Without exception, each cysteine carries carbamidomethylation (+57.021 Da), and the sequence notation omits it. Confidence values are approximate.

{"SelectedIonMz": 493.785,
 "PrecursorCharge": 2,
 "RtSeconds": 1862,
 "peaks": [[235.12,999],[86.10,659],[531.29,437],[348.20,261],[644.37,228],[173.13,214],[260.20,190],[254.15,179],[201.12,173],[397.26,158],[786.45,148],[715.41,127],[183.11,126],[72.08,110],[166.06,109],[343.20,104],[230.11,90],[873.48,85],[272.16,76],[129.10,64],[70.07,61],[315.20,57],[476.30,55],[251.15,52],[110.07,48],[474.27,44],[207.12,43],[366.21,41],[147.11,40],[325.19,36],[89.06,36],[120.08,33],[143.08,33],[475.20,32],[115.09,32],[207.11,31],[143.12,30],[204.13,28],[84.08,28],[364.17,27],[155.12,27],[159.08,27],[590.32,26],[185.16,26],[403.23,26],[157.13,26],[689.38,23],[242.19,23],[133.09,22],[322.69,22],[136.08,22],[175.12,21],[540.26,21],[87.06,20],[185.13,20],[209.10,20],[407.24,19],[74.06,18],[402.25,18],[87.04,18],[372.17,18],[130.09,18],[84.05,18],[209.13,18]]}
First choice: LSAALGAVRE
Probability correct: 0.99
Other candidates: none close
Modified residues: none
Calculated monoisotopic mass: 985.5556 Da
Matched intensity: 53%
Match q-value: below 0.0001
Residues the ladder does not order: V8-E10
Peaks accounted for: y3 at 403.23, y4 at 474.27, y5 at 531.29, y6 at 644.37, y6^2 at 322.69, y7 at 715.41, y8 at 786.45, y9 at 873.48, b2 at 201.12, b3 at 272.16, b4 at 343.20, b2-H2O at 183.11, b3-H2O at 254.15, b4-H2O at 325.19, a2 at 173.13, a4 at 315.20, AA-CO internal at 115.09, AA internal at 143.08, AL-CO internal at 157.13, SA internal at 159.08, AL internal at 185.13, SAA internal at 230.11, imm V at 72.08, imm E-H2O at 84.05, imm L/I at 86.10

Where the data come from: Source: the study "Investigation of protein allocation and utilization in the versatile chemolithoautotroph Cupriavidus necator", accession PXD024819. The sample was taken from Cupriavidus necator H16. Sample details: strain: H16 (DSM 428); genome: GCA_000009285.2; material: whole cells; setting: chemostat steady state; medium: minimal medium, ammonium limitation (fructose carbon source); dilution rate: 0.25 per hour. Enzyme used for proteolysis: trypsin. The instrument in this experiment was Q Exactive HF; ions were fragmented by HCD.